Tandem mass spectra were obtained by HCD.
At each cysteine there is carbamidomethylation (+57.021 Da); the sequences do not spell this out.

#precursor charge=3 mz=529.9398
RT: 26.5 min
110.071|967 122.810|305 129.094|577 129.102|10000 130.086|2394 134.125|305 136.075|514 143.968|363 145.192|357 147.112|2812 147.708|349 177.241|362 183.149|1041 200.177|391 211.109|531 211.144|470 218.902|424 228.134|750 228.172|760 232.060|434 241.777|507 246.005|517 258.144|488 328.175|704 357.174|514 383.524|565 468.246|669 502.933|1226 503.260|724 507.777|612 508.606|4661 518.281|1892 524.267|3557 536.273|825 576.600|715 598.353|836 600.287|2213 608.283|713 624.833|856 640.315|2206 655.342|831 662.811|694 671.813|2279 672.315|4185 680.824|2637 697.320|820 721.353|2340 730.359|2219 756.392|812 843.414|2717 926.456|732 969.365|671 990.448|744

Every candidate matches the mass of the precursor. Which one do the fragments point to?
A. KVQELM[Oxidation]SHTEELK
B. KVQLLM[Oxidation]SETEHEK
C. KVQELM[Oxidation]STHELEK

Best fit: C

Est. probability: 0.99
Peak annotations: 147.112 [y1], 518.281 [y4], 655.342 [y5], 328.175 [y5^2], 756.392 [y6], 843.414 [y7], 990.448 [y8], 680.824 [y11^2], 730.359 [y12^2], 228.172 [b2], 598.353 [b5], 600.287 [b10^2], 721.353 [b12^2], 129.102 [y1-18], 130.086 [y1-17], 258.144 [y2-18], 926.456 [y8-64], 608.283 [y10-17^2], 671.813 [y11-18^2], 672.315 [y11-17^2], 211.144 [b2-17], 468.246 [b4-17], 200.177 [a2], 508.606 [precursor-64^3], 524.267 [precursor-17^3], 228.134 [int. VQ], 357.174 [int. VQE], 110.071 [imm. H]